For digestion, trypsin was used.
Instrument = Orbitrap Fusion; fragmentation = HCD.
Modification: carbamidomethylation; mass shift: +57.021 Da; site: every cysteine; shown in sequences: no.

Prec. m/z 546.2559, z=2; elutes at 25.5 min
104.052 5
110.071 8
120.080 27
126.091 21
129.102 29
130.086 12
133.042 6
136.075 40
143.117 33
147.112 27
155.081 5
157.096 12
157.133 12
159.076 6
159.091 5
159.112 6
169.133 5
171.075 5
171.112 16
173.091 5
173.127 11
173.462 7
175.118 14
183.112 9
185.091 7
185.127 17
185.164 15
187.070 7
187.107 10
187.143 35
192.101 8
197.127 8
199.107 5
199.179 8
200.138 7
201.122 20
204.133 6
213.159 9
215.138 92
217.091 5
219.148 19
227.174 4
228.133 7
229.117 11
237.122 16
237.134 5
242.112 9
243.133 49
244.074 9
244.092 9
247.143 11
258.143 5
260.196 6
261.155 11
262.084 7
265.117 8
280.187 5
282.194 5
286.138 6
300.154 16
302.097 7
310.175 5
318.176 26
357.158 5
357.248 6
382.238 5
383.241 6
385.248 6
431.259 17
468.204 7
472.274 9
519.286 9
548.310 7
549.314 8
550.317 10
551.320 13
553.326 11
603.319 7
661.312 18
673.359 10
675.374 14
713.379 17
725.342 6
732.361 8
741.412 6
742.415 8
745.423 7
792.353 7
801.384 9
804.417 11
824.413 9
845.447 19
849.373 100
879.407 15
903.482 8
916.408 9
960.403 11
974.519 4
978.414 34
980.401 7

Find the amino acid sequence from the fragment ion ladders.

The precursor m/z of 546.2559 at charge 2+ translates to a neutral mass of 1090.497 Da.

y ions in order from the C-terminus, measured from water plus a proton (19.018):
y1 147.112: +128.094 = K
y2 204.133: +57.021 = G
y3 261.155: +57.022 = G
y4 318.176: +57.021 = G
y5 431.259: +113.083 = L/I
y7 661.312: +230.053 = tentatively D + D
y8 792.353: +131.041 = M
y9 849.373: +57.020 = G
y10 978.414: +129.041 = E
Whole peptide (MH+) minus the last y ion: 113.09 = L/I

b series, read from the N-terminus, beginning at a proton (1.007):
b2 243.133: +242.126 = a gap, perhaps E + L/I, or K + N
b3 300.154: +57.021 = G

What the steps support is LEGM(230.053 Da)LGGGK; they leave the rest open. Leu and Ile weigh the same, so both are written L.

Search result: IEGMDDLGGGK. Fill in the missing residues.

DD weighs 230.054, for the gap of 230.053.
Its calculated mass is 1090.496 Da, and the precursor gives 1090.497.

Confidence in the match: 99%
Matched peaks: 104.052: Imm-M, 129.102: y1-H2O, 130.086: y1-NH3, 147.112: y1, 187.107: y2-NH3, 204.133: y2, 215.138: a2, 228.133: int(LGG), 243.133: b2, 261.155: y3, 286.138: int(DLG), 300.154: b3, 318.176: y4, 431.259: y5, 661.312: y7, 792.353: y8, 849.373: y9, 960.403: y10-H2O, 978.414: y10